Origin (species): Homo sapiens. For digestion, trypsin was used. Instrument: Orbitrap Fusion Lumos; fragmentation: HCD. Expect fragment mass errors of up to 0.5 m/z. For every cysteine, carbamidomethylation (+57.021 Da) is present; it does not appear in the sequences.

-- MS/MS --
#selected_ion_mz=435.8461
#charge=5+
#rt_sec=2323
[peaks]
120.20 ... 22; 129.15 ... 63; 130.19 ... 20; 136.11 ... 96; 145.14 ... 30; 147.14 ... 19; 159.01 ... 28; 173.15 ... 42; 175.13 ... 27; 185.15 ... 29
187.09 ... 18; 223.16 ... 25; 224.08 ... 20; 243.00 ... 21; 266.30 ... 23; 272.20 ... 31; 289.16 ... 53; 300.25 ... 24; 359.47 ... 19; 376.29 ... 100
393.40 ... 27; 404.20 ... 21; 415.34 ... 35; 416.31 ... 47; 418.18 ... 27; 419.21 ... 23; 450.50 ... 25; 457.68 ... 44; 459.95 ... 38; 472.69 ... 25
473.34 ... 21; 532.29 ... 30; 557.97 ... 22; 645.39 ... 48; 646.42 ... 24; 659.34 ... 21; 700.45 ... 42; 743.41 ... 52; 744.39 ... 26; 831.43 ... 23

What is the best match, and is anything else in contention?
VKHDHTLSLTVLWLKDNR, almost certain

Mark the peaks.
[(175.13, "y1+"), (289.16, "y2+"), (145.14, "y2++"), (404.20, "y3+"), (532.29, "y4+"), (645.39, "y5+"), (472.69, "y7++"), (459.95, "b8++"), (700.45, "b6-H2O+"), (557.97, "b10-H2O++"), (416.31, "b7++ or y6++"), (831.43, "y6+ or b7+"), (159.01, "immonium W"), (646.42, "y5+ 13C")]